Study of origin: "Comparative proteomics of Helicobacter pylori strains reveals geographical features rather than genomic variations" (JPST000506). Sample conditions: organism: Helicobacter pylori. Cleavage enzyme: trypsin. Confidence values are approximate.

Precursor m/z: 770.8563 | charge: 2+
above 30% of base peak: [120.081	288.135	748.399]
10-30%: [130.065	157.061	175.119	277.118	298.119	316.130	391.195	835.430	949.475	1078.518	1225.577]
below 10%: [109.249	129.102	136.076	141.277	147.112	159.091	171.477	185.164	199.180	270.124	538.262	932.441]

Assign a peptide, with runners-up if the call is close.
EWFENSPLFSER
Estimated confidence: 99%

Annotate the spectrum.
175.119 y1+; 391.195 y3+; 538.262 y4+; 748.399 y6+; 835.430 y7+; 949.475 y8+; 1078.518 y9+; 1225.577 y10+; 316.130 b2+; 932.441 y8-NH3+; 298.119 b2-H2O+; 288.135 a2+; 277.118 internal FE; 120.081 imm F; 159.091 imm W

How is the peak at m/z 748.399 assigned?
mz=748.399; ion=y6+; description=the last 6 residues (PLFSER), charge 1+

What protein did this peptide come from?
UDP-N-acetylglucosamine--N-acetylmuramyl-(pentapeptide) pyrophosphoryl-undecaprenol N-acetylglucosamine transferase (murG, O25770, Helicobacter pylori), residues 43 to 54.

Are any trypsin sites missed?
Zero.